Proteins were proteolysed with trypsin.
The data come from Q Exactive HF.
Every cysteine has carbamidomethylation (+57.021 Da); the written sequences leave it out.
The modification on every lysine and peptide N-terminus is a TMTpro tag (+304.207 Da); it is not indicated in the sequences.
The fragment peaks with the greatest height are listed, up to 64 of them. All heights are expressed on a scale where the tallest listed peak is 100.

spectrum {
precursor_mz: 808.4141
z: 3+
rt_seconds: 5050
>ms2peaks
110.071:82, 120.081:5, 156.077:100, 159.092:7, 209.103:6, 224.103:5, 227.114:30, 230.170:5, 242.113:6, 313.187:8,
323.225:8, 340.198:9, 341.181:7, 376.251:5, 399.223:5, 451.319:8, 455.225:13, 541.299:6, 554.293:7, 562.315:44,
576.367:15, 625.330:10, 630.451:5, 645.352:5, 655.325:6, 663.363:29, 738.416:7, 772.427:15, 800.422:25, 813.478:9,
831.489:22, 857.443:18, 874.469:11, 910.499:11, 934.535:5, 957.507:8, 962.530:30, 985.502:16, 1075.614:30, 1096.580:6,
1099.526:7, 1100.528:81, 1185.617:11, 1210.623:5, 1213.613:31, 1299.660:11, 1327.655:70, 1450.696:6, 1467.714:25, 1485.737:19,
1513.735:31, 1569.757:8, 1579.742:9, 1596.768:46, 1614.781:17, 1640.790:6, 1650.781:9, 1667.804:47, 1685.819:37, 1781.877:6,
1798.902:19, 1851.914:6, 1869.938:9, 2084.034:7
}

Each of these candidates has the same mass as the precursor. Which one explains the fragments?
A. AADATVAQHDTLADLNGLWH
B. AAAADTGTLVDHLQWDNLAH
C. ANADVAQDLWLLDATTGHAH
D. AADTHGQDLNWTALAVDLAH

The answer is AADTHGQDLNWTALAVDLAH, option D.

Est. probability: 0.99
Annotation: 156.077 -> y1+ +H, 227.114 -> y2+ +A, 340.198 -> y3+ +L, 455.225 -> y4+ +D, 554.293 -> y5+ +V, 625.330 -> y6+ +A, 738.416 -> y7+ +L, 910.499 -> y9+ +TA, 1096.580 -> y10+ +W, 1210.623 -> y11+ +N, 376.251 -> b1+ +A, 562.315 -> b3+ +AD, 663.363 -> b4+ +T, 800.422 -> b5+ +H, 857.443 -> b6+ +G, 985.502 -> b7+ +Q, 1100.528 -> b8+ +D, 1213.613 -> b9+ +L, 1327.655 -> b10+ +N, 1513.735 -> b11+ +W, 1614.781 -> b12+ +T, 1685.819 -> b13+ +A, 1798.902 -> b14+ +L, 1869.938 -> b15+ +A, 2084.034 -> b17+ +VD, 209.103 -> y2-H2O+, 645.352 -> b4-H2O+, 655.325 -> b10-H2O++, 1596.768 -> b12-H2O+, 1667.804 -> b13-H2O+, 1781.877 -> b14-NH3+, 1851.914 -> b15-H2O+, 772.427 -> a5+, 957.507 -> a7+, 1185.617 -> a9+, 1299.660 -> a10+, 1485.737 -> a11+, 399.223 -> LAVD internal, 110.071 -> imm. H, 159.092 -> imm. W